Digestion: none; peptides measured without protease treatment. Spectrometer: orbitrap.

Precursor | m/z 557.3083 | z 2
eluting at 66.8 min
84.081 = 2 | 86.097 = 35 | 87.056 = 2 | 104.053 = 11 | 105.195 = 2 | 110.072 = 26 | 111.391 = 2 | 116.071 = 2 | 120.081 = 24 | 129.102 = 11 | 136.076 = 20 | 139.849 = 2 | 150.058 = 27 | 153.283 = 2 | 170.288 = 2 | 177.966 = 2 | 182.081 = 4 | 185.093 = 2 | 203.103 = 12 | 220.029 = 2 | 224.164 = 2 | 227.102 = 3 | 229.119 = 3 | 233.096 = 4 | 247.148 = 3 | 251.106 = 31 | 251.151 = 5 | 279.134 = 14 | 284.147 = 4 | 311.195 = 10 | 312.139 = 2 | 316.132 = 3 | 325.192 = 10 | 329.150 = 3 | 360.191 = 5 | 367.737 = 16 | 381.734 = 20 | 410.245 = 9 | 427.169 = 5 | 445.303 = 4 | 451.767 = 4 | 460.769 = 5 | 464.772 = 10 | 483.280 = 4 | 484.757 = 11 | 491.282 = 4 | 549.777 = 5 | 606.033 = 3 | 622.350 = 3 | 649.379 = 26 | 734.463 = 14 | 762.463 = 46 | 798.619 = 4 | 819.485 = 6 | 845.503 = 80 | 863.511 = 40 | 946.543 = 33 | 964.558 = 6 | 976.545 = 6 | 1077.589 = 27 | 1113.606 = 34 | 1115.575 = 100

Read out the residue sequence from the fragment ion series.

Since the precursor at m/z 557.3083 has charge 2+, its neutral mass is 1112.602 Da.

From a start of water plus a proton (19.018), the y ions read from the C-terminal end:
y1 150.058: +131.040 = M
y2 251.106: +101.048 = T
y(n) 976.545: +725.439 = unidentified residues
Difference between MH+ and the last y ion: 137.06 = H

b series from the N-terminal end, starting value H+ (1.007):
b2 251.151: +250.144 = a gap that may be H + L/I (this step gives no order)
b(n) 649.379: +398.228 = unidentified residues
b(n) 762.463: +113.084 = L/I
b(n) 863.511: +101.048 = T
b(n) 964.558: +101.047 = T
From the end of the b ladder to the whole peptide (MH+, less water): 131.04 = M

The complement of y 976.545 lies 113.08 from b 251.151: L/I

The steps fix HL[398.228]LTTM, where a mass stands for residues that they leave open. L = Leu or Ile.

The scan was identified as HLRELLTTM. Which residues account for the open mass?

Gap 398.228 -> REL (398.228)
Its calculated mass is 1112.601 Da, and the precursor gives 1112.602.

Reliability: very strong, 99%
Marked peaks: {"86.097": "immonium L/I", "104.053": "immonium M", "110.072": "immonium H", "150.058": "y1", "185.093": "int(TT-H2O)", "203.103": "int(TT)", "233.096": "y2-H2O", "251.106": "y2", "251.151": "b2", "325.192": "b5++", "381.734": "b6++", "649.379": "b5", "734.463": "a6", "762.463": "b6", "845.503": "b7-H2O", "863.511": "b7", "946.543": "b8-H2O", "964.558": "b8", "976.545": "y8", "1113.606": "precursor"}